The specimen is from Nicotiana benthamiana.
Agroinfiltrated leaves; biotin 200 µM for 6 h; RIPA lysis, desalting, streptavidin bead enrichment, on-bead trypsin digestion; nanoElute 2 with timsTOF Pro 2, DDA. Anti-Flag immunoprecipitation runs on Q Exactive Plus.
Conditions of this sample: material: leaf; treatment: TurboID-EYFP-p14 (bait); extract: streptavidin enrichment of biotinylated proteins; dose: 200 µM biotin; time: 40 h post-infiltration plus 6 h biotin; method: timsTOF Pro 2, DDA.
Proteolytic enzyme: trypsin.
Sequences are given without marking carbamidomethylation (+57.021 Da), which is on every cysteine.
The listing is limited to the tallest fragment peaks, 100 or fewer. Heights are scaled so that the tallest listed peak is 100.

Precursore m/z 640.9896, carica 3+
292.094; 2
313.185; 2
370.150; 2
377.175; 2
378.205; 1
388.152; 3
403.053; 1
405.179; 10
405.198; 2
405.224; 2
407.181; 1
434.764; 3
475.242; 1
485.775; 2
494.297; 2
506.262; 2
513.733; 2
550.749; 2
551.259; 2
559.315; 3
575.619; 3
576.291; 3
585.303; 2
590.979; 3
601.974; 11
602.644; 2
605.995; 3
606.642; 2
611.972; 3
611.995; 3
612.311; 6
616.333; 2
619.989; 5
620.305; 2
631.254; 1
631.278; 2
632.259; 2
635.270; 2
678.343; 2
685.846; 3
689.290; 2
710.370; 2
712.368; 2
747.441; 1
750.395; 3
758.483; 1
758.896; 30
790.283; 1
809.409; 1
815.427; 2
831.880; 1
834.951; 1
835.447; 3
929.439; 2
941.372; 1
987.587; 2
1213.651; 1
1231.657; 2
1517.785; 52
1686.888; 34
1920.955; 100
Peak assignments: 758.483 -> y6+ | 987.587 -> y8+ | 494.297 -> y8++ | 1231.657 -> y10+ | 616.333 -> y10++ | 710.370 -> y12++ | 758.896 -> y13++ | 815.427 -> y14++ | 1686.888 -> y15+ | 292.094 -> b3+ | 405.179 -> b4+ | 434.764 -> y7-H2O++ | 485.775 -> y8-NH3++ | 1213.651 -> y10-H2O+ | 750.395 -> y13-NH3++ | 834.951 -> y15-H2O++ | 835.447 -> y15-NH3++ | 1920.955 -> p+ | 631.254 -> int. PTSDET
Proposed peptide: SM[+15.9949]GLPTSDETQKQEILK [probable]
Modified residues: oxidation on M2
Elemental formula: C80H137N21O31S
Precursor error: -2.1 ppm
Cleavages seen: 7 of 16